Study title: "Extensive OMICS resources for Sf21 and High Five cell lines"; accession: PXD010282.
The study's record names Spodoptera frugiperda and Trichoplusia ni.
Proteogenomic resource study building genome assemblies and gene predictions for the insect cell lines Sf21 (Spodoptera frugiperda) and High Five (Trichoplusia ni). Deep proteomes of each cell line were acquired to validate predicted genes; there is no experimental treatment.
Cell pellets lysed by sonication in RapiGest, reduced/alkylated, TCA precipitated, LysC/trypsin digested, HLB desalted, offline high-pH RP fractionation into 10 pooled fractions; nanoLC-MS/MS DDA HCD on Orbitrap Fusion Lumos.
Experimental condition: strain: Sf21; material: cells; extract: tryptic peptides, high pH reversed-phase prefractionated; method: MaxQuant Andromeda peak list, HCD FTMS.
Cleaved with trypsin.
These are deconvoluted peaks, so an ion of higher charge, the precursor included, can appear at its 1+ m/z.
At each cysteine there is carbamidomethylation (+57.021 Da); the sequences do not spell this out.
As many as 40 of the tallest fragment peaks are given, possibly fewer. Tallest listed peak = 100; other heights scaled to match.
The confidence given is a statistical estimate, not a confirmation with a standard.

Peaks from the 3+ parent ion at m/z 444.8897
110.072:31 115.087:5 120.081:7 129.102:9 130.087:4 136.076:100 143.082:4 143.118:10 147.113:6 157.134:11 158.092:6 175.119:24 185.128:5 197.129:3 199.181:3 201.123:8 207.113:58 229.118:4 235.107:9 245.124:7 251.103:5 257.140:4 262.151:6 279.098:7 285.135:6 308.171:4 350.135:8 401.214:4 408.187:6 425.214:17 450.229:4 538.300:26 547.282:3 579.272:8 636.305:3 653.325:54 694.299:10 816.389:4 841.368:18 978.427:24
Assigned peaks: y_1 175.119, y_2 262.151, y_4 450.229, y_5 579.272, y_6 694.299, y_7 841.368, y_8 978.427, b_2 185.128, y_1-NH3 158.092, y_2-NH3 245.124, a_2 157.134, int AVH 308.171, H immonium 110.072, F immonium 120.081
First choice: LAAVHFDESTSR
Match probability: 0.99
Elemental formula: C57H89N17O20
Matched intensity: 31%
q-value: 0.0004
Measured neutral mass: 1331.647 Da